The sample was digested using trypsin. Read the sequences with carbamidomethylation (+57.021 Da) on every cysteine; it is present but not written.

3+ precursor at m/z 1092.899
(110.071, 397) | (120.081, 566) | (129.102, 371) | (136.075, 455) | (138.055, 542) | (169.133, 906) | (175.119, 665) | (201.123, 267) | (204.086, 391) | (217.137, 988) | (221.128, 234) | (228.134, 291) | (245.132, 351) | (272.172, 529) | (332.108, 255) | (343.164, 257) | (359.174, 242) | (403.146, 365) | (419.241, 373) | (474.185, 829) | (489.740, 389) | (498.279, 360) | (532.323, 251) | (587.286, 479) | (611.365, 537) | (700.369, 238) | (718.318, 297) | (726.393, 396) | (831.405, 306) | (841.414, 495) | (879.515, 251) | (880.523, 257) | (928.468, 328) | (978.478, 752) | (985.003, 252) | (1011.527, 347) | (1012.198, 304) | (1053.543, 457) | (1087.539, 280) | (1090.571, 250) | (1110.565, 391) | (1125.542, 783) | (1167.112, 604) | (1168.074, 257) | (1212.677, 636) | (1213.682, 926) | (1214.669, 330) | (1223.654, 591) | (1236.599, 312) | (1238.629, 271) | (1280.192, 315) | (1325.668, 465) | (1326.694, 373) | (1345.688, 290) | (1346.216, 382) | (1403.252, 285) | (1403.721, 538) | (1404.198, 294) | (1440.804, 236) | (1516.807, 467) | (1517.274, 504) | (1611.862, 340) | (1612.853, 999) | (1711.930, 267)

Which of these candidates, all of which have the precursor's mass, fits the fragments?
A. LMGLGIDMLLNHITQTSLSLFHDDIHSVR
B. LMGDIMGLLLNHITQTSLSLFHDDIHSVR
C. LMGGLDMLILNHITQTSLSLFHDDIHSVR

The answer is C.

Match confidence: 99%
Interpreted peaks: imm(H) at 110.071, imm(F) at 120.081, y1 at 175.119, int(SL) at 201.123, a2 at 217.137, int(LN) at 228.134, b2 at 245.132, int(GGLD) at 343.164, b4 at 359.174, y8++ at 489.740, y4 at 498.279, b6 at 587.286, y5 at 611.365, b7 at 718.318, y6 at 726.393, b8 at 831.405, y7 at 841.414, y16++ at 928.468, y8 at 978.478, y17++ at 985.003, b19-NH3++ at 1011.527, y18++ at 1053.543, y19++ at 1110.565, y9 at 1125.542, y20++ at 1167.112, y21++ at 1223.654, y10 at 1238.629, y22++ at 1280.192, y11 at 1325.668, y23++ at 1345.688, y27++ at 1516.807